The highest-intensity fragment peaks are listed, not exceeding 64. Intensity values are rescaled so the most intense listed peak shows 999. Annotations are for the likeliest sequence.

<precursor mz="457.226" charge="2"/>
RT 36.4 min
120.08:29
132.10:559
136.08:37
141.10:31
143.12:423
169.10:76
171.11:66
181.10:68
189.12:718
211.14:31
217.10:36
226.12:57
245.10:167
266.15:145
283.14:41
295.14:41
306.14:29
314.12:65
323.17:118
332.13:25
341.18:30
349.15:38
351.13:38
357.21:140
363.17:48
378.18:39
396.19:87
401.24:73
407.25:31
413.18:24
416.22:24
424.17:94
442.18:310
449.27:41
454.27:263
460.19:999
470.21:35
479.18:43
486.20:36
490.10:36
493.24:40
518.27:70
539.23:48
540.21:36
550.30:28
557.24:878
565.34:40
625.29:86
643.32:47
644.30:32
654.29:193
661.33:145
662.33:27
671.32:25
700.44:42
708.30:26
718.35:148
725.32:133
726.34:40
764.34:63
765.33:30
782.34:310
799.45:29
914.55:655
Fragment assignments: 460.19 b4 | 557.24 b5 | 189.12 y2 | 132.10 y1 | 782.34 b8 | 442.18 b4-18 | 454.27 y5 | 654.29 b6 | 245.10 b2 | 718.35 b8-64 | 661.33 b7-64 | 266.15 internal PPA | 357.21 y4 | 725.32 b7 | 323.17 internal QPP | 396.19 b4-64 | 169.10 internal PA | 181.10 b2-64 | 171.11 y2-18 | 314.12 b3-18 | 764.34 b8-18 | 226.12 internal QP | 539.23 b5-18 | 493.24 b5-64 | 217.10 a2 | 540.21 b5-17 | 141.10 internal PA-28 | 765.33 b8-17 | 708.30 b7-17 | 332.13 b3
Possible identities: {"M(ox)PSQPPAGL": "high"}
PTMs: oxidation on M1
Molecular formula: C39H64N10O13S
Theoretical neutral mass: 912.4375 Da
Backbone bonds with an ion: 7 of 8
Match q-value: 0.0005
Protein match: Single-stranded DNA-binding protein 4 (SSBP4, Q9BWG4)
Order not shown by the fragments: M1-P2

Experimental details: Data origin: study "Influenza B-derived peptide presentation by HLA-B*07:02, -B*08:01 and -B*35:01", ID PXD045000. Species: Homo sapiens. Sample conditions: strain: C1R.B*07:02; material: B-lymphoblastoid cells; genotype: transfected with HLA-B*07:02; treatment: uninfected; extract: HLA class I peptides immunopurified with W6/32 antibody; fraction: pool 2. The spectra come from peptides that were not subjected to protease digestion. Recorded on Q Exactive.